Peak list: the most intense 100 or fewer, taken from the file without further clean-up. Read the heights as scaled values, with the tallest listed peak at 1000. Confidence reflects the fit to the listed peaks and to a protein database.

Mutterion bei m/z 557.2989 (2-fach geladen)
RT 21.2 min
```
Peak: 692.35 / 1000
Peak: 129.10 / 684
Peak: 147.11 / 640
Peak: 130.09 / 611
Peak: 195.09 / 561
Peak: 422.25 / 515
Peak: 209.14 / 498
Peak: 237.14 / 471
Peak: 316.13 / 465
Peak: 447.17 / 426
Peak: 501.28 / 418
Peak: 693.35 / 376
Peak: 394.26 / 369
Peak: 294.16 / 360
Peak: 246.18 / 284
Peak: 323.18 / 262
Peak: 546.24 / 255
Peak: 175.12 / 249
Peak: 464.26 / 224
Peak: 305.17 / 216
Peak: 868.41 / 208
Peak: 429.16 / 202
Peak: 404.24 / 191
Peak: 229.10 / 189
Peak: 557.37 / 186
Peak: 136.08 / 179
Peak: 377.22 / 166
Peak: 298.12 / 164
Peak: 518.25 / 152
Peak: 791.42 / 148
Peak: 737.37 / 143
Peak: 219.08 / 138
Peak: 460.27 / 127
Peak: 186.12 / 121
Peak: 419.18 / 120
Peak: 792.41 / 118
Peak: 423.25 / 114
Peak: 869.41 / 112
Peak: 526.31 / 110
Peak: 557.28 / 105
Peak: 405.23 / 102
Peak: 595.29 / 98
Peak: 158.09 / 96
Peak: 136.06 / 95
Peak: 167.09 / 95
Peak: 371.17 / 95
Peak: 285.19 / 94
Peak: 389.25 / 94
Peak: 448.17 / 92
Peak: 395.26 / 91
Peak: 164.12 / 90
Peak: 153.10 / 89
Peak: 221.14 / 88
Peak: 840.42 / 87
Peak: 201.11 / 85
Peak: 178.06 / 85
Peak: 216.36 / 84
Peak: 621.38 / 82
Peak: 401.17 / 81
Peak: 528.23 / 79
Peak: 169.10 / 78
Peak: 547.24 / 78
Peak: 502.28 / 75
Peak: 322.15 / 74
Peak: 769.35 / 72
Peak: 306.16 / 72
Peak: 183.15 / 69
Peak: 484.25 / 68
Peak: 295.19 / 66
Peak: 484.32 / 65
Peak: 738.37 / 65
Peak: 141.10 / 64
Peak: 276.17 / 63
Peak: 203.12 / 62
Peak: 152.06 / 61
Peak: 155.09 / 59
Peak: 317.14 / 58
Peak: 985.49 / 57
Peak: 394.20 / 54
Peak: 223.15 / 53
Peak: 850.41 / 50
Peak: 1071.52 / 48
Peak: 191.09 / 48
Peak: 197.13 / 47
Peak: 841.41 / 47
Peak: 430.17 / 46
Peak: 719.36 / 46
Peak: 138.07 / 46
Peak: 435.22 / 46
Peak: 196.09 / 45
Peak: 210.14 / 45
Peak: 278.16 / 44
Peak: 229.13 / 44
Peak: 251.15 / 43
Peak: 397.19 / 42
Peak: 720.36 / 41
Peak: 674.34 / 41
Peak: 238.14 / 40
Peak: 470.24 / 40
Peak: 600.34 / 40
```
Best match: KGHVPMSMVK
Estimated confidence: 0.99
Could also be: none
Modifications: none
Formula: C48H84N14O12S2
Calculated mass: 1112.5835 Da
Share of listed intensity explained: 58%
Cleavages seen: 9 of 9
Measured neutral mass: 1112.583 Da
Fragment matches: 692.35 y6 | 129.10 y1-H2O | 147.11 y1 | 130.09 y1-NH3 | 422.25 b4 | 316.13 int PMS | 447.17 int PMSM | 693.35 y6 M+1 | 394.26 a4 | 294.16 int GHV | 246.18 y2 | 323.18 b3 | 546.24 int PMSMV | 464.26 y4 | 305.17 b3-H2O | 868.41 b8 | 404.24 b4-H2O | 377.22 y3 | 298.12 int PMS-H2O | 791.42 y7 | 737.37 b7 | 186.12 b2 | 423.25 b4 M+1 | 869.41 b8 M+1 | 405.23 b4-NH3 | 595.29 y5 | 448.17 int PMSM M+1 | 395.26 a4 M+1 | 169.10 b2-NH3 | 547.24 int PMSMV M+1 | 306.16 b3-NH3 | 484.25 b9²⁺ | 295.19 a3 | 738.37 b7 M+1 | 317.14 int PMS M+1 | 985.49 y9 | 850.41 b8-H2O | 719.36 b7-H2O | 251.15 b5-H2O²⁺ | 720.36 b7-H2O M+1 | 674.34 y6-H2O

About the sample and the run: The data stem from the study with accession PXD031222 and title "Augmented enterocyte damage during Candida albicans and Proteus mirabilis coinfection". The study covers Candida albicans and Proteus mirabilis HI4320. Protease: trypsin. The spectra were recorded on Q Exactive HF.